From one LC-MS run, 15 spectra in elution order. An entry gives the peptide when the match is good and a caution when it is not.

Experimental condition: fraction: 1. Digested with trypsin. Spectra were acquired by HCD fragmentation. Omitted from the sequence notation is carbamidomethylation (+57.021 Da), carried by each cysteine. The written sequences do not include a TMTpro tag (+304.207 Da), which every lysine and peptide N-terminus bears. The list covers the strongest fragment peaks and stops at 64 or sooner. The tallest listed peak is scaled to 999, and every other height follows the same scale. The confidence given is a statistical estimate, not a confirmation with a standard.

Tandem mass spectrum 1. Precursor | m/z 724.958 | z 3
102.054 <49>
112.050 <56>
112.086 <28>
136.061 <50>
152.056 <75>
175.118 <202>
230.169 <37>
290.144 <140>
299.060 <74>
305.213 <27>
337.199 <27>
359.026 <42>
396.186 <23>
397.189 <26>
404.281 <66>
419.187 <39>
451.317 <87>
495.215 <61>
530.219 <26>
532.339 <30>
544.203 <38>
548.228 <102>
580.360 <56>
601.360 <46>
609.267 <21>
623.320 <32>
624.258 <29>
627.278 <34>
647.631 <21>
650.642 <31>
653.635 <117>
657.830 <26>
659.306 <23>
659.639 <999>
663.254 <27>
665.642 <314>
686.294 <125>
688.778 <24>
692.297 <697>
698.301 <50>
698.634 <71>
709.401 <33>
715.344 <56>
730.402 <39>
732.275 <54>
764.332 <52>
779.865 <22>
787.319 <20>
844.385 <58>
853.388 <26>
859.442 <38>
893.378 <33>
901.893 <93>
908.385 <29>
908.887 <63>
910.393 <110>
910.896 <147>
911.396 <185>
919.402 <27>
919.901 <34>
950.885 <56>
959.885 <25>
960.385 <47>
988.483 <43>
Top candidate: VQS[Phospho]Q[Deamidated]EETRS[Phospho]DEEDR - fairly confident
Theoretical neutral mass: 2171.8582 Da
Observed mass: 2171.852 Da
Annotation:
175.12 → y1
290.14 → y2
419.19 → y3
548.23 → y4
663.25 → y5
544.20 → y8^2
404.28 → b1
532.34 → b2
530.22 → y4-H2O
732.28 → y6-H3PO4
495.22 → y8-H3PO4^2
624.26 → y10-H3PO4^2
688.78 → y11-H3PO4^2
601.36 → b3-H3PO4
730.40 → b4-H3PO4
859.44 → b5-H3PO4
988.48 → b6-H3PO4
623.32 → b8-H3PO4^2
764.33 → b10-H3PO4^2
893.38 → b12-H3PO4^2
950.89 → b13-H3PO4^2
692.30 → precursor-H3PO4^3
102.05 → immonium E
112.09 → immonium R-NH3
305.21 → cleaved tag

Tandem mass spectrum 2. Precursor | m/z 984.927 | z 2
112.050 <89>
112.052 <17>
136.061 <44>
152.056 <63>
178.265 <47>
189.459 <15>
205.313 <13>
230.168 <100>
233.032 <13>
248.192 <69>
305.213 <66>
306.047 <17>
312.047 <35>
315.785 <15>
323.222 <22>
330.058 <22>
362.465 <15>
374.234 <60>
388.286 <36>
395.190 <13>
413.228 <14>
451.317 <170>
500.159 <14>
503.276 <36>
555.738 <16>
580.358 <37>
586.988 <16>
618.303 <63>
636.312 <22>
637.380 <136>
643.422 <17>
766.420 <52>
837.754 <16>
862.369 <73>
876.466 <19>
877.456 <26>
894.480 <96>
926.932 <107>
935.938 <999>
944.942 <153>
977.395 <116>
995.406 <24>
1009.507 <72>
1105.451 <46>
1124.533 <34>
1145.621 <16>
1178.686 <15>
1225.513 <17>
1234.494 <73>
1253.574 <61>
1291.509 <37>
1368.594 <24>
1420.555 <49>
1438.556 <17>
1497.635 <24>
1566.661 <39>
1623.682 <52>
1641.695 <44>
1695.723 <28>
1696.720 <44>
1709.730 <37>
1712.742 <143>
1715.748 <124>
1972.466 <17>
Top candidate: S[Phospho]EDEDDQEGEK - confident
Theoretical neutral mass: 1967.8494 Da
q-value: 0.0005
Observed mass: 1967.839 Da
Annotation:
451.32 → y1
580.36 → y2
637.38 → y3
766.42 → y4
894.48 → y5
1009.51 → y6
1124.53 → y7
1253.57 → y8
1368.59 → y9
1497.64 → y10
876.47 → y5-H2O
877.46 → y5-NH3
503.28 → b2-H3PO4
618.30 → b3-H3PO4
862.37 → b5-H3PO4
977.40 → b6-H3PO4
1105.45 → b7-H3PO4
1234.49 → b8-H3PO4
1291.51 → b9-H3PO4
1420.56 → b10-H3PO4
935.94 → precursor-H3PO4^2
305.21 → cleaved tag

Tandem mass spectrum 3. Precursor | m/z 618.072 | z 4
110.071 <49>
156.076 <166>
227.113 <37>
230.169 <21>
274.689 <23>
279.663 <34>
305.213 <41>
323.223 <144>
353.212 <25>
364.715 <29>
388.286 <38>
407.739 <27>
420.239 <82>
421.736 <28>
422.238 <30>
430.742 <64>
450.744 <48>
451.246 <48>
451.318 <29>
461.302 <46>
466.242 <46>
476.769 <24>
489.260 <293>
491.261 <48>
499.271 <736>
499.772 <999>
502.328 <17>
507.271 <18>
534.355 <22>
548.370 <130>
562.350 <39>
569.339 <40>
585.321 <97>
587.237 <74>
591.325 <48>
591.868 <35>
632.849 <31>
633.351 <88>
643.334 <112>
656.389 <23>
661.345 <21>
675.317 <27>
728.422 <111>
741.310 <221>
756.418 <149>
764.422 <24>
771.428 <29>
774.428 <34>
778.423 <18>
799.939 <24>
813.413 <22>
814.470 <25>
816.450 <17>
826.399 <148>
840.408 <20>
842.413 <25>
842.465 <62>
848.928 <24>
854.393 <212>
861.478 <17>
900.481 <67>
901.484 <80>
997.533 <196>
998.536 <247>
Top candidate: GVTGS[Phospho]QDEEDSKPK - fairly confident
Theoretical neutral mass: 2468.2617 Da
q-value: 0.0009
Observed mass: 2468.259 Da
Annotation:
451.32 → y1
548.37 → y2
274.69 → y2^2
534.36 → y4^2
591.87 → y5^2
656.39 → y6^2
778.42 → y8^2
461.30 → b2
562.35 → b3
816.45 → b6-H3PO4
305.21 → cleaved tag

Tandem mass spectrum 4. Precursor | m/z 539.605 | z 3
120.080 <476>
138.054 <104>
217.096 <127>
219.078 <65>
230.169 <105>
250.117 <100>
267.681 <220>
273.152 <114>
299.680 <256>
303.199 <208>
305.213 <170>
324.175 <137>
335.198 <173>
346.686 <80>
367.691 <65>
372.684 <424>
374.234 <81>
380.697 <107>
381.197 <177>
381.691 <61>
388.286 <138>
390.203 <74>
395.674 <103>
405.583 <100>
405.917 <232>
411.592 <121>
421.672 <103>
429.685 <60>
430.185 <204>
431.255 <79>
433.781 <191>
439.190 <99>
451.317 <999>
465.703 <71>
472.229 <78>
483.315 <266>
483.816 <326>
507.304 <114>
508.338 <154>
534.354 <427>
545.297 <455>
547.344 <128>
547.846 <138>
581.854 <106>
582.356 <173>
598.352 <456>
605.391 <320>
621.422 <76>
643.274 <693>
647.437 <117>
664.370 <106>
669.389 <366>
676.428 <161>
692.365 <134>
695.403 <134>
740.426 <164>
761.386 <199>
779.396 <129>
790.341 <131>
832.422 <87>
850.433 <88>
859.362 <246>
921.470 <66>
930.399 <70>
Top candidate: S[Phospho]GNFSAAM[Oxidation]K - confident
Theoretical neutral mass: 1615.7926 Da
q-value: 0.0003
Observed mass: 1615.793 Da
Annotation:
451.32 → y1
598.35 → y2
299.68 → y2^2
669.39 → y3
335.20 → y3^2
740.43 → y4
643.27 → b3
790.34 → b4
534.35 → y2-CH4SO
267.68 → y2-CH4SO^2
605.39 → y3-CH4SO
303.20 → y3-CH4SO^2
676.43 → y4-CH4SO
431.26 → b2-H3PO4
545.30 → b3-H3PO4
692.37 → b4-H3PO4
779.40 → b5-H3PO4
859.36 → b5-H2O
850.43 → b6-H3PO4
930.40 → b6-H2O
921.47 → b7-H3PO4
219.08 → AM[Oxidation] internal
120.08 → immonium F
305.21 → cleaved tag

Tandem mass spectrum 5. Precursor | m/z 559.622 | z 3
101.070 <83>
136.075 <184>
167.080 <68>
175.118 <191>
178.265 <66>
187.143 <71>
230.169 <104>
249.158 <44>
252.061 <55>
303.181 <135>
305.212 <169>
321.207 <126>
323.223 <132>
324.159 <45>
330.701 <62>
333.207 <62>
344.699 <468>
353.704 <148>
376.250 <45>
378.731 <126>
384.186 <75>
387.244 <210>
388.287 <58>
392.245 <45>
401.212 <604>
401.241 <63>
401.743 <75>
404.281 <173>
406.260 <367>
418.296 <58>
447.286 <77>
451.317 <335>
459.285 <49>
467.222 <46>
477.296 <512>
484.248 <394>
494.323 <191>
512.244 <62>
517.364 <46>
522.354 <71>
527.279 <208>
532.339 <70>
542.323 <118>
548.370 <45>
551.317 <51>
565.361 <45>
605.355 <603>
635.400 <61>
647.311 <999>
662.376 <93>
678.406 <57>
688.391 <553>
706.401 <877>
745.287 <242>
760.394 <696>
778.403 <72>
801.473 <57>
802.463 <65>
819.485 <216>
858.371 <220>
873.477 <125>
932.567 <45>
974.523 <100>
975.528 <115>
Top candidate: TAQTLLYT[Phospho]PER - confident
Theoretical neutral mass: 1675.8507 Da
Observed mass: 1675.844 Da
Annotation:
175.12 → y1
401.21 → y3
745.29 → y5
858.37 → y6
406.26 → b1
477.30 → b2
605.36 → b3
706.40 → b4
819.49 → b5
932.57 → b6
384.19 → y3-NH3
484.25 → y4-H3PO4
647.31 → y5-H3PO4
324.16 → y5-H3PO4^2
760.39 → y6-H3PO4
873.48 → y7-H3PO4
974.52 → y8-H3PO4
459.29 → b2-H2O
688.39 → b4-H2O
801.47 → b5-H2O
802.46 → b5-NH3
678.41 → a4
101.07 → immonium Q
136.08 → immonium Y
305.21 → cleaved tag
975.53 → y8-H3PO4 iso1

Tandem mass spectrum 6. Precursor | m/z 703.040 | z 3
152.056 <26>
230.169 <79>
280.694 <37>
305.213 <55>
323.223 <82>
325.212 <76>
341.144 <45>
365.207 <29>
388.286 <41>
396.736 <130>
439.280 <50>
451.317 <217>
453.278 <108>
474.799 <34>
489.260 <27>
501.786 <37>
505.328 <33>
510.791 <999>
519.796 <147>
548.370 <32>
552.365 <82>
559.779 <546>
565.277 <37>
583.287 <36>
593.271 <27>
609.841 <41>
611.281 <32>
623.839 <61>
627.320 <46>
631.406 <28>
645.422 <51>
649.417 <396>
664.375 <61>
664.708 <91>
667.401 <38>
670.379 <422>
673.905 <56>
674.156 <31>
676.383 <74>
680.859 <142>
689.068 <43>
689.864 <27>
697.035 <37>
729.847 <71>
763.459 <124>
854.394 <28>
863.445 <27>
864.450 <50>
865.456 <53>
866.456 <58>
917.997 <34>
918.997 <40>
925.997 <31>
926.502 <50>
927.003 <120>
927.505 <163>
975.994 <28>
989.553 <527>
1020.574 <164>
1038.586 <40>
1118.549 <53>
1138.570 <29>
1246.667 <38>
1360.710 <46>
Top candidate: VRYS[Phospho]LDPENPTK - confident
Theoretical neutral mass: 2106.1008 Da
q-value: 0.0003
Observed mass: 2106.098 Da
Annotation:
451.32 → y1
552.37 → y2
649.42 → y3
325.21 → y3^2
763.46 → y4
989.55 → y6
280.69 → b2^2
1118.55 → b6
559.78 → b6^2
729.85 → b9^2
631.41 → y3-H2O
396.74 → b4-H3PO4^2
453.28 → b5-H3PO4^2
1020.57 → b6-H3PO4
510.79 → b6-H3PO4^2
1246.67 → b8-H3PO4
623.84 → b8-H3PO4^2
1360.71 → b9-H3PO4
680.86 → b9-H3PO4^2
670.38 → precursor-H3PO4^3
697.04 → precursor-H2O^3
341.14 → PEN internal
305.21 → cleaved tag

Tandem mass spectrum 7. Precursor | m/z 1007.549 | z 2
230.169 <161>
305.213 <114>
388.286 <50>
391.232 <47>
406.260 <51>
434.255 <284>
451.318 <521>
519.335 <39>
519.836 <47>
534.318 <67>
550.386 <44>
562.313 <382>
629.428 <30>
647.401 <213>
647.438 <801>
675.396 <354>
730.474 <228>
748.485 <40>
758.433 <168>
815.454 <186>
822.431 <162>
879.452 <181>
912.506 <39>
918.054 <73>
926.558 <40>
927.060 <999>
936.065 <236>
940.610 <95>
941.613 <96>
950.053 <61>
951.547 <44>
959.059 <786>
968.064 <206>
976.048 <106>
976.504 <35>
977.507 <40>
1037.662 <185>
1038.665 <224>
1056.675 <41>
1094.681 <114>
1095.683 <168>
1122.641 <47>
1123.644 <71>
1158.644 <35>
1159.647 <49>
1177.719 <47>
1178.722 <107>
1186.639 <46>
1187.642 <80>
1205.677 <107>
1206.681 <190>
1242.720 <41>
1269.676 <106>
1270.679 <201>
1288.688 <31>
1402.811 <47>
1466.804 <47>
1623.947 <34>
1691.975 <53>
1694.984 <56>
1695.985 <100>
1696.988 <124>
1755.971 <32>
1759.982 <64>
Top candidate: EQIM[Oxidation]GPPIT[Phospho]PVK - confident
Theoretical neutral mass: 2013.0867 Da
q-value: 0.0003
Observed mass: 2013.083 Da
Annotation:
451.32 → y1
550.39 → y2
647.44 → y3
434.26 → b1
562.31 → b2
675.40 → b3
822.43 → b4
879.45 → b5
976.50 → b6
1186.64 → b8
629.43 → y3-H2O
730.47 → y4-H3PO4
940.61 → y6-H3PO4
1037.66 → y7-H3PO4
519.34 → y7-H3PO4^2
1094.68 → y8-H3PO4
758.43 → b4-CH4SO
815.45 → b5-CH4SO
912.51 → b6-CH4SO
1122.64 → b8-CH4SO
1269.68 → b9-H3PO4
406.26 → a1
534.32 → a2
647.40 → a3
1158.64 → a8
305.21 → cleaved tag
519.84 → y7-H3PO4^2 iso1
941.61 → y6-H3PO4 iso1
977.51 → b6 iso1
1038.67 → y7-H3PO4 iso1
1159.65 → a8 iso1

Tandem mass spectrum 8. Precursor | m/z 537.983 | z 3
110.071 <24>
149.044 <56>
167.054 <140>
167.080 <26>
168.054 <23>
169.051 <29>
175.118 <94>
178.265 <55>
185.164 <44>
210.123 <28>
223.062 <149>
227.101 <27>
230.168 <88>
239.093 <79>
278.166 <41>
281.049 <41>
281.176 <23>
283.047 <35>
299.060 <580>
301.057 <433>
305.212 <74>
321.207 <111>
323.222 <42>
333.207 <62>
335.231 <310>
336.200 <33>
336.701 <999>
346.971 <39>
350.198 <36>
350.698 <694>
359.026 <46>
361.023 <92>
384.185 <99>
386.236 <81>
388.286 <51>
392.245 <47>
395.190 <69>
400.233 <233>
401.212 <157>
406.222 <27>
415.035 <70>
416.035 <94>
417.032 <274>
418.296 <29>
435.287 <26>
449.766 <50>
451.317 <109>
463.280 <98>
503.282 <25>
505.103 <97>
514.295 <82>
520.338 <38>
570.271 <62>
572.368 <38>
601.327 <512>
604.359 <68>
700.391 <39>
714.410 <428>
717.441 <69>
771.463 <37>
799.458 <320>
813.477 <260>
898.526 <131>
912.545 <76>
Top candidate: SAAS[Dehydrated]PVVISIPER - fairly confident
Theoretical neutral mass: 1610.9316 Da
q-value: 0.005
Observed mass: 1610.927 Da
Annotation:
175.12 → y1
401.21 → y3
514.30 → y4
601.33 → y5
714.41 → y6
813.48 → y7
912.55 → y8
392.25 → b1
463.28 → b2
700.39 → b5
799.46 → b6
898.53 → b7
384.19 → y3-NH3
435.29 → a2
771.46 → a6
305.21 → cleaved tag

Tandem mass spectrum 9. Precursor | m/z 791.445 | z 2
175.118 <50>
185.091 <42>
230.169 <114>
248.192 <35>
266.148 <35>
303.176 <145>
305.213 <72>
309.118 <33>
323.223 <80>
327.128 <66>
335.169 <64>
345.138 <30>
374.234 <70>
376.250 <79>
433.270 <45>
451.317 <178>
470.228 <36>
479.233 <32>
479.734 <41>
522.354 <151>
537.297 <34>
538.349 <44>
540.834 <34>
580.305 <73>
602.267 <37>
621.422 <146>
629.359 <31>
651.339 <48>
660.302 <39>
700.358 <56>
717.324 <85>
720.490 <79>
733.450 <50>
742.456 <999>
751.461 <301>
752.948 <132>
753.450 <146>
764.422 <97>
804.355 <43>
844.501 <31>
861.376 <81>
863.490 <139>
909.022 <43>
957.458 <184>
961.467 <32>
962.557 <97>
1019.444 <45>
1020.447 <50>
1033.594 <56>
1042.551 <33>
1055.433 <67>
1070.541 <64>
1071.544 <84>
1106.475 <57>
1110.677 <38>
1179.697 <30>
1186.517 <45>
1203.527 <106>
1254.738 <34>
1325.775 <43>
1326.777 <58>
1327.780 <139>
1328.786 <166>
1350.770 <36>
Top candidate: S[Phospho]YNLVVAK - confident
Theoretical neutral mass: 1580.8824 Da
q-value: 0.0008
Observed mass: 1580.875 Da
Annotation:
451.32 → y1
522.35 → y2
621.42 → y3
720.49 → y4
1110.68 → y7
961.47 → b5
537.30 → b2-H3PO4
651.34 → b3-H3PO4
764.42 → b4-H3PO4
863.49 → b5-H3PO4
962.56 → b6-H3PO4
1033.59 → b7-H3PO4
742.46 → precursor-H3PO4^2
305.21 → cleaved tag

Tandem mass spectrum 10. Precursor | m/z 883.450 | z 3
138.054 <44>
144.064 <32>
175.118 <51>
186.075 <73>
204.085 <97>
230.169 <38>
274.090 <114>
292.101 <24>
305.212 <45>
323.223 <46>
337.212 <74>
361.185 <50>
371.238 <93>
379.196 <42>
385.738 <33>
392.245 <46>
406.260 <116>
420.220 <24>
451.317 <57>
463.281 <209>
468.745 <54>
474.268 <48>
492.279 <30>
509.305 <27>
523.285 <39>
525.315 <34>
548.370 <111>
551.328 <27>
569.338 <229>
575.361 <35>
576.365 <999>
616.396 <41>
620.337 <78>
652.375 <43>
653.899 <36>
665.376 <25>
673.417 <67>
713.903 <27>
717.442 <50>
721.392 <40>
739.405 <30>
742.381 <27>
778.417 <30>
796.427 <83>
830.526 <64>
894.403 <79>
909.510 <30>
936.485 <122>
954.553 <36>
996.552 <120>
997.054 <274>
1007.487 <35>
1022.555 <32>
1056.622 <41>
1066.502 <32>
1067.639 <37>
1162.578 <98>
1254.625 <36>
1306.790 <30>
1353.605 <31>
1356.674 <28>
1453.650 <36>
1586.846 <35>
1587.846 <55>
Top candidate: SALPPPSLQTSEELGST[Phospho]PTPVR - fairly confident
Theoretical neutral mass: 2647.3431 Da
Observed mass: 2647.328 Da
Annotation:
175.12 → y1
371.24 → y3
569.34 → y5
894.40 → y8
1007.49 → y9
1453.65 → y13
392.25 → b1
463.28 → b2
576.37 → b3
673.42 → b4
954.55 → b7
1067.64 → b8
551.33 → y5-H2O
652.38 → y6-H3PO4
739.41 → y7-H3PO4
796.43 → y8-H3PO4
909.51 → y9-H3PO4
1254.63 → y12-H3PO4
548.37 → a3
379.20 → PPPS internal
492.28 → PPPSL internal
523.29 → PPSLQ internal
620.34 → PPPSLQ internal
305.21 → cleaved tag

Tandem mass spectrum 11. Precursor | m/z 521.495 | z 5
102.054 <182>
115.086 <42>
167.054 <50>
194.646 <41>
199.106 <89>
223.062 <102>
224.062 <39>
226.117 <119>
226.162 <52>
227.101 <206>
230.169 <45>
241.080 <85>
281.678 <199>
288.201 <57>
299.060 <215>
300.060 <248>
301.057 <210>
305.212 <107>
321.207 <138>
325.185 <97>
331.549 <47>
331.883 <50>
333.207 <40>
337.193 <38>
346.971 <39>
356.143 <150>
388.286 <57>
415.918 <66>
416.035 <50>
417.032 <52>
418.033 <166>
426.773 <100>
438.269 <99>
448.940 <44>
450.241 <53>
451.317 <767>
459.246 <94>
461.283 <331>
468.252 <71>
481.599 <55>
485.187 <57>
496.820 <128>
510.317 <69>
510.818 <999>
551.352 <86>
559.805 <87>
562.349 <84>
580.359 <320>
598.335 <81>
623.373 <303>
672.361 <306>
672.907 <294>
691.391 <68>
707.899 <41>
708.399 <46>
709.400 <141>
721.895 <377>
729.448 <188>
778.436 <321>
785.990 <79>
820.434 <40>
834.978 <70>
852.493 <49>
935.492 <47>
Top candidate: KDS[Phospho]VPQVLLPEEEK - confident
Theoretical neutral mass: 2602.4441 Da
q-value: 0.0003
Observed mass: 2602.439 Da
Annotation:
451.32 → y1
226.16 → y1^2
580.36 → y2
709.40 → y3
935.49 → y5
468.25 → y5^2
426.77 → b2^2
559.81 → b4^2
672.36 → b6^2
721.90 → b7^2
778.44 → b8^2
834.98 → b9^2
562.35 → y2-H2O
281.68 → y2-H2O^2
691.39 → y3-H2O
820.43 → y4-H2O
459.25 → y5-H2O^2
461.28 → b3-H3PO4^2
510.82 → b4-H3PO4^2
623.37 → b6-H3PO4^2
672.91 → b7-H3PO4^2
729.45 → b8-H3PO4^2
785.99 → b9-H3PO4^2
199.11 → PE-CO internal
226.12 → PQ internal
227.10 → PE internal
325.19 → VPQ internal
356.14 → PEE internal
438.27 → PQVL internal
485.19 → PEEE internal
551.35 → PQVLL internal
102.05 → immonium E
305.21 → cleaved tag

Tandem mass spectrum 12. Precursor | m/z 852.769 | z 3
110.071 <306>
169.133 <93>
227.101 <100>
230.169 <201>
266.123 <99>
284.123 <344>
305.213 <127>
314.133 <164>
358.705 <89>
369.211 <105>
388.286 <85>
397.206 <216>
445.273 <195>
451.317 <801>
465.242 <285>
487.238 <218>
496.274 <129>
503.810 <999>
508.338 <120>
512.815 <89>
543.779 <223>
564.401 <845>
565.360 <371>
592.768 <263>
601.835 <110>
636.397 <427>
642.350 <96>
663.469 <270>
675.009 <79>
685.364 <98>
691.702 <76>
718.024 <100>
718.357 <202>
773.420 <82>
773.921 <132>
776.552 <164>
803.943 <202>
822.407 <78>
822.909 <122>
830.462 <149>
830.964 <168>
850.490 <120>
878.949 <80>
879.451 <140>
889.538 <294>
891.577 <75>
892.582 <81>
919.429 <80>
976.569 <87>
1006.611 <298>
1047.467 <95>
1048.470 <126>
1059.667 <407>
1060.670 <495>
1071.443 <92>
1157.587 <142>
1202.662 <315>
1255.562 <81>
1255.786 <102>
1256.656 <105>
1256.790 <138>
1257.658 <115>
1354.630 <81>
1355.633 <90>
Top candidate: CPS[Phospho]LDNLAVPESPGVAGGK - fairly confident
Theoretical neutral mass: 2555.2952 Da
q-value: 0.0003
Observed mass: 2555.285 Da
Annotation:
451.32 → y1
508.34 → y2
565.36 → y3
636.40 → y4
889.54 → y7
445.27 → y7^2
976.57 → y8
1202.66 → y10
601.84 → y10^2
465.24 → b1
1071.44 → b6
1255.56 → b8
1354.63 → b9
1157.59 → b8-H3PO4
1256.66 → b9-H3PO4
314.13 → PES internal
397.21 → AVPE internal
305.21 → cleaved tag
1257.66 → b9-H3PO4 iso1
1355.63 → b9 iso1

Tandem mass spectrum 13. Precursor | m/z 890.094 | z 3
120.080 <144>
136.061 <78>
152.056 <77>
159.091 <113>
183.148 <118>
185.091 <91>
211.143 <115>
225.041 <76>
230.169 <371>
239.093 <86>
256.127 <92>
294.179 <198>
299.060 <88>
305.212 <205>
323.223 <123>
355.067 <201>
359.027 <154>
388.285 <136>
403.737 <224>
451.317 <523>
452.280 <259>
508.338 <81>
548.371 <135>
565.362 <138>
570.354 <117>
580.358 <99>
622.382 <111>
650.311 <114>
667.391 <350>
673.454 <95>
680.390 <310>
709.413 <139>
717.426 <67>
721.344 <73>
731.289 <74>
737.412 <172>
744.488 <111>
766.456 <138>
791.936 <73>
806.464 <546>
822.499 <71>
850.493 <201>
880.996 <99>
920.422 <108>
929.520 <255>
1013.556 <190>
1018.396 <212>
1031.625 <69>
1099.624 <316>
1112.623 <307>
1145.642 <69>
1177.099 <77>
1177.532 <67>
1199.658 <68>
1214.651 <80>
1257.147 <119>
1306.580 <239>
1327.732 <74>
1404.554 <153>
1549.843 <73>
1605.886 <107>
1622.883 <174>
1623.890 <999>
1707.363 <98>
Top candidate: SS[Phospho]GDGTEWAEPITFPSGGGK - tentative / S[Phospho]SGDGTEWAEPITFPSGGGK - doubtful
Observed mass: 2667.260 Da
Annotation under the best match:
451.32 → y1
508.34 → y2
565.36 → y3
622.38 → y4
709.41 → y5
806.46 → y6
403.74 → y6^2
731.29 → b4
1018.40 → b7
1404.55 → b10
920.42 → b7-H3PO4
1177.53 → b9-H3PO4
1306.58 → b10-H3PO4
120.08 → immonium F
159.09 → immonium W
305.21 → cleaved tag

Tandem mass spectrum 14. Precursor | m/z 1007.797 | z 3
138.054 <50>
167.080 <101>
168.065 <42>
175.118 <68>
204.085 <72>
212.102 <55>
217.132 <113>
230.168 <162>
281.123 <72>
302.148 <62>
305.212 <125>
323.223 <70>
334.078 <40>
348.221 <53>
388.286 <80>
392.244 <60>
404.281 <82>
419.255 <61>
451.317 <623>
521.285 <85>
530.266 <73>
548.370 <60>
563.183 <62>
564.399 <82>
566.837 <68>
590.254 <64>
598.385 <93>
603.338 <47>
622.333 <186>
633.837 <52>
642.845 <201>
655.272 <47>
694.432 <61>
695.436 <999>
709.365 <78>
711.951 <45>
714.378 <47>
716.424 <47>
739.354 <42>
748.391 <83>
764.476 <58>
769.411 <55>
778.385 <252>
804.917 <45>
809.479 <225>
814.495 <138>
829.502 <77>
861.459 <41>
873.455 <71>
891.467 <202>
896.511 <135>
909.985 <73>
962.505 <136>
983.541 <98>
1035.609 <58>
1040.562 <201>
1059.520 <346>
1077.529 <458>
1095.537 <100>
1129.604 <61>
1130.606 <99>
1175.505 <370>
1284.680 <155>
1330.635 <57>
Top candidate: SETSS[Phospho]IADPSS[Phospho]PNPFGSSNPFK - leaning / SETSS[Phospho]IADPS[Phospho]SPNPFGSSNPFK - doubtful
Observed mass: 3020.369 Da
Annotation under the best match:
451.32 → y1
598.39 → y2
695.44 → y3
348.22 → y3^2
809.48 → y4
896.51 → y5
983.54 → y6
1040.56 → y7
1284.68 → y9
642.85 → y9^2
748.39 → y11^2
392.24 → b1
521.29 → b2
622.33 → b3
709.37 → b4
1175.51 → b8
633.84 → y9-H2O^2
778.39 → b5-H3PO4
891.47 → b6-H3PO4
962.51 → b7-H3PO4
1077.53 → b8-H3PO4
212.10 → PN internal
302.15 → PFG internal
563.18 → PSS[Phospho]PN internal
590.25 → PFGSSN internal
305.21 → cleaved tag

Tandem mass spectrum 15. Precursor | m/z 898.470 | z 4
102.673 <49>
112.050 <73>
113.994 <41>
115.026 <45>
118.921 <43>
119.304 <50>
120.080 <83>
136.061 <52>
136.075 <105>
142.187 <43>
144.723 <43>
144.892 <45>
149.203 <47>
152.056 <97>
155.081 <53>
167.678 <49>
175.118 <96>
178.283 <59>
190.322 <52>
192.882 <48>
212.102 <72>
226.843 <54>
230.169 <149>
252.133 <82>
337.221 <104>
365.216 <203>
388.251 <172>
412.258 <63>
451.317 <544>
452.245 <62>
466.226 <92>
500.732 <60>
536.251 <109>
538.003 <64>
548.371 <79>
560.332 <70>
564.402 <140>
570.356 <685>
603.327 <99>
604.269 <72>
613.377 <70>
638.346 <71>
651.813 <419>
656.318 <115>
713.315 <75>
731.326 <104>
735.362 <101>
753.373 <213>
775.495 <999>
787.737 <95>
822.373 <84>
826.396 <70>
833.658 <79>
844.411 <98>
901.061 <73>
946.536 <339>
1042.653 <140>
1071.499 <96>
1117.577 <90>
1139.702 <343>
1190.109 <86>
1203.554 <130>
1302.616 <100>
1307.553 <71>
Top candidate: TS[Phospho]ASLSSANVSFYPPPSSSLSPPGLPNLK - leaning / T[Phospho]SASLSSANVSFYPPPSSSLSPPGLPNLK - doubtful
Observed mass: 3589.851 Da
Annotation under the best match:
451.32 → y1
564.40 → y2
775.50 → y4
388.25 → y4^2
1042.65 → y7
1139.70 → y8
570.36 → y8^2
946.54 → y16^2
731.33 → b4
844.41 → b5
1203.55 → b9
1302.62 → b10
713.32 → b4-H2O
826.40 → b5-H2O
1071.50 → b8-H2O
155.08 → PG internal
212.10 → PN internal
252.13 → PPG internal
365.22 → PPGL internal
466.23 → PPPSS internal
120.08 → immonium F
136.08 → immonium Y